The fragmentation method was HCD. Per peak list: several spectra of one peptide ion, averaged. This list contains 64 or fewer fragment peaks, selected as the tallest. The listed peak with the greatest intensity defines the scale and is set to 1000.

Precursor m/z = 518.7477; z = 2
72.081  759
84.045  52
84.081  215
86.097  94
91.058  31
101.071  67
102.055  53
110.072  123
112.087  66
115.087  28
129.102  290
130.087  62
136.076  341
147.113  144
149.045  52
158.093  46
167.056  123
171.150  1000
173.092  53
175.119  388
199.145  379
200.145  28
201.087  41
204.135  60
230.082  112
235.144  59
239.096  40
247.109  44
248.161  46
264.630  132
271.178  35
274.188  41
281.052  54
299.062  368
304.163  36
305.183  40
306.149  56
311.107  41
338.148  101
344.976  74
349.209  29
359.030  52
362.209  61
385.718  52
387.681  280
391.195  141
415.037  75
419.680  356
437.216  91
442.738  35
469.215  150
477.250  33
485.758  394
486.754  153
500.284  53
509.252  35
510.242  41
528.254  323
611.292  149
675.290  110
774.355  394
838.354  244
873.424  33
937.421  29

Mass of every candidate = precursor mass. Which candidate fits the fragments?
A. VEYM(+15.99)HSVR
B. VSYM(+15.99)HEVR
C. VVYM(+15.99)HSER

Option C. Matched b and y ions per candidate: 4 for A, 4 for B and 13 for C.

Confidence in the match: 99%
Fragment ions:
171.150,a2
72.081,Imm-V
774.355,y6-CH4SO
175.119,y1
199.145,b2
419.680,y6²⁺
136.076,Imm-Y
528.254,y4
387.681,y6-CH4SO²⁺
838.354,y6
486.754,p-CH4SO²⁺
469.215,y7²⁺
611.292,y5-CH4SO
391.195,y3
264.630,y4²⁺
110.072,Imm-H
675.290,y5
338.148,y5²⁺
437.216,y7-CH4SO²⁺
112.087,Imm-R-NH3
362.209,b3
306.149,y5-CH4SO²⁺
102.055,Imm-E
84.045,Imm-E-H2O
158.093,y1-NH3
510.242,y4-H2O
311.107,internal YM(+15.99)
304.163,y2
873.424,y7-CH4SO
937.421,y7
200.145,b2 isotope